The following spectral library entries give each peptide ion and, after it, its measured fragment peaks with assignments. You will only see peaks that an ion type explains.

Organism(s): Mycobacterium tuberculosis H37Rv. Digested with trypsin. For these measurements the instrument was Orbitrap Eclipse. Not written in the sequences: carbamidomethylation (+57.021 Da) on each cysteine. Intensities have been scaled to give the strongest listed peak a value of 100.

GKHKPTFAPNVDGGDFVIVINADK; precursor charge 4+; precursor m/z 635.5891
120.081 / 50 "imm. F"
129.102 / 9 "y1-H2O"
147.112 / 4 "y1"
185.164 / 28 "internal VI-CO"
186.124 / 6 "b2"
212.103 / 6 "internal PN"
213.160 / 14 "internal VI"
228.136 / 4 "internal IN"
230.077 / 4 "internal DGG"
262.140 / 11 "y2"
266.161 / 7 "internal KH"
311.171 / 5 "internal PNV"
327.203 / 7 "internal KPT"
333.177 / 17 "y3"
386.732 / 5 "y7^2"
398.241 / 4 "internal VINA"
414.199 / 5 "internal INAD"
426.199 / 7 "internal PNVD"
430.195 / 8 "y4-NH3"
434.247 / 5 "b8^2"
447.220 / 36 "y4"
451.280 / 4 "b4"
482.772 / 4 "b9^2"
539.794 / 9 "b10^2"
543.279 / 5 "y5-NH3"
560.304 / 70 "y5"
589.327 / 17 "b11^2"
646.840 / 14 "b12^2"
659.372 / 85 "y6"
703.861 / 9 "b14^2"
752.369 / 10 "b15-H2O^2"
761.376 / 94 "b15^2"
772.456 / 100 "y7"
825.909 / 10 "b16-H2O^2"
834.910 / 87 "b16^2"
867.479 / 12 "b8"
871.519 / 12 "y8"
875.445 / 6 "b17-H2O^2"
875.934 / 10 "b17-NH3^2"
884.443 / 57 "b17^2"
932.466 / 4 "b18-NH3^2"
940.983 / 11 "b18^2"
Match confidence: confident, 99%

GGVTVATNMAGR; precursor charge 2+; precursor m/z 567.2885
158.092 / 4 "y1-NH3"
171.112 / 5 "internal VA"
173.128 / 21 "internal VT-CO"
175.118 / 17 "y1"
183.112 / 15 "internal VT-H2O"
201.123 / 15 "internal VT"
214.118 / 8 "b3"
232.140 / 5 "y2"
286.150 / 4 "y3-NH3"
297.156 / 27 "b4-H2O"
303.178 / 6 "y3"
315.166 / 12 "b4"
396.224 / 7 "b5-H2O"
434.218 / 4 "y4"
548.264 / 11 "y5"
649.309 / 38 "y6"
702.338 / 9 "y7-H2O"
703.326 / 5 "y7-NH3"
720.346 / 100 "y7"
819.421 / 51 "y8"
920.459 / 27 "y9"
Match confidence: confident, 99%